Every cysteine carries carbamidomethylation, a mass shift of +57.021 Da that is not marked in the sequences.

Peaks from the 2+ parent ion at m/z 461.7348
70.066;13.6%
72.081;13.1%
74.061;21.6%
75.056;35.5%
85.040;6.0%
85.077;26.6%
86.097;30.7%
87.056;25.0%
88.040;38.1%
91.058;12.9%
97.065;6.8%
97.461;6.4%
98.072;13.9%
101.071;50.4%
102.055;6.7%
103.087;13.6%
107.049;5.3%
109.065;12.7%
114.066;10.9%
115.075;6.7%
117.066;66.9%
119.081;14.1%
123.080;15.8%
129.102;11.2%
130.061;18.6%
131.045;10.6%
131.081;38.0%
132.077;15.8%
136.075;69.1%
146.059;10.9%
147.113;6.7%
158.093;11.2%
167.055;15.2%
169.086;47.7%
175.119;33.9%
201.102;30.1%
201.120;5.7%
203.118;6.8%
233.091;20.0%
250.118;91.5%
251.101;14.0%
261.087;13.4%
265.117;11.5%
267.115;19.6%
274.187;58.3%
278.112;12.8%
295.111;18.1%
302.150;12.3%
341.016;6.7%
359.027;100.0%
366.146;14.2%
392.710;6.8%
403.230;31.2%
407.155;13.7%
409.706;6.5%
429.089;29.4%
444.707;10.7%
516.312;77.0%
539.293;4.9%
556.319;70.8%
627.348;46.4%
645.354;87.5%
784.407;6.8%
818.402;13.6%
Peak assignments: {"175.119": "y1", "274.187": "y2", "403.230": "y3", "516.312": "y4", "645.354": "y5", "278.112": "b2", "407.155": "b3", "158.093": "y1-NH3", "627.348": "y5-H2O", "261.087": "b2-NH3", "87.056": "a1", "250.118": "a2", "72.081": "V immonium", "86.097": "L/I immonium", "102.055": "E immonium", "136.075": "Y immonium"}
Matches: {"NYEIEVR": "99%"}
PTMs: none
Elemental formula: C40H63N11O14
Matched intensity: 39%
Backbone bonds with an ion: 5 of 6
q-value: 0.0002

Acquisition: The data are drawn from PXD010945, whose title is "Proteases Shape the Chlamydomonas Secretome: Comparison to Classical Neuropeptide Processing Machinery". Biological source: Chlamydomonas reinhardtii. Digestion of the proteins employed trypsin. Data were collected on Orbitrap Fusion.